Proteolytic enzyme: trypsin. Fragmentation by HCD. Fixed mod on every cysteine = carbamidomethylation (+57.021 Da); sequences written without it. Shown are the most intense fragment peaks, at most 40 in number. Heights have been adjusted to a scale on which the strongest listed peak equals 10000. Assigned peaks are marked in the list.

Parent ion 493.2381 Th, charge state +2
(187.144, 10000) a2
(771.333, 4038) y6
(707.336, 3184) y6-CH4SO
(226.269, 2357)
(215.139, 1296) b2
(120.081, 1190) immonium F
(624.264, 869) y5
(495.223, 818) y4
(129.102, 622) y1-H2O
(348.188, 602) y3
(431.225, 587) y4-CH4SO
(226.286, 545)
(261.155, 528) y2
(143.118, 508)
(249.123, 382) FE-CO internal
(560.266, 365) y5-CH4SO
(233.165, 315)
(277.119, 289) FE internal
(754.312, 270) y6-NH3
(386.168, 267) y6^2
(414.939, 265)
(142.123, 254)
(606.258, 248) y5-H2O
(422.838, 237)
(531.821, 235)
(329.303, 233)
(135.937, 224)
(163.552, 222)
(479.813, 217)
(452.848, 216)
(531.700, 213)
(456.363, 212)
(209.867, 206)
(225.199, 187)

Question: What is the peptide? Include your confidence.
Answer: TLFEM(+15.99)SNK [secure, 99%]

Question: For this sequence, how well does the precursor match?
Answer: By calculation the m/z is 493.2366, which means an error of +3.1 ppm.

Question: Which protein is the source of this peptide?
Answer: Light-independent protochlorophyllide reductase iron-sulfur ATP-binding protein (chlL, Q00469, Chlamydomonas reinhardtii), residues 218 to 225.

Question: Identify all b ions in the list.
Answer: b2.

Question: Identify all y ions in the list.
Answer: y2, y3, y4, y5 and y6.